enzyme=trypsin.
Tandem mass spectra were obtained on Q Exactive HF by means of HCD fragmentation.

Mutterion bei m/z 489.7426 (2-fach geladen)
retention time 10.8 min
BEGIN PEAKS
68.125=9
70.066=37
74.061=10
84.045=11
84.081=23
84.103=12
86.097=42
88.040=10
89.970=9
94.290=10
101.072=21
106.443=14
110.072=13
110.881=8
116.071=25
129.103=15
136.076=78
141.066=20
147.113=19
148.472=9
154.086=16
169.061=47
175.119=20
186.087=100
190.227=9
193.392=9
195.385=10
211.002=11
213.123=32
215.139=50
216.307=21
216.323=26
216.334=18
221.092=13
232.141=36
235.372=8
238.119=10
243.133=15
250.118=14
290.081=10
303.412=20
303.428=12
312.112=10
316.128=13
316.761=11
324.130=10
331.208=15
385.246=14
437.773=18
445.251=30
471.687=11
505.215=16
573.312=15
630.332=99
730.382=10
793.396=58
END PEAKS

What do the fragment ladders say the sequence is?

Since the precursor at m/z 489.7426 has charge 2+, its neutral mass is 977.471 Da.

Stepping through the y ions from the C-terminus, beginning from water plus a proton (19.018):
y1 175.119: +156.101 = R
y2 232.141: +57.022 = G
y3 331.208: +99.067 = V
y4 445.251: +114.043 = N
y5 573.312: +128.061 = Q
y6 630.332: +57.020 = G
y7 793.396: +163.064 = Y
From: last y ion; to: whole peptide (MH+); difference: 185.08 = a gap that may be A + N, or G + Q (this step gives no order)

Partial sequence: {185.08}YGQNVGR.

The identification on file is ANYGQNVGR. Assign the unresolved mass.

- AN: calculated 185.080, observed 185.08
The peptide's calculated mass is 977.468 Da.

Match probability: 99%
Identified fragments:
b2 186.087
y6 630.332
Y immonium 136.076
y7 793.396
b2-NH3 169.061
y2 232.141
y4 445.251
Q immonium 101.072
y1 175.119
y5 573.312
y3 331.208
internal YG 221.092
Q-NH3 immonium 84.045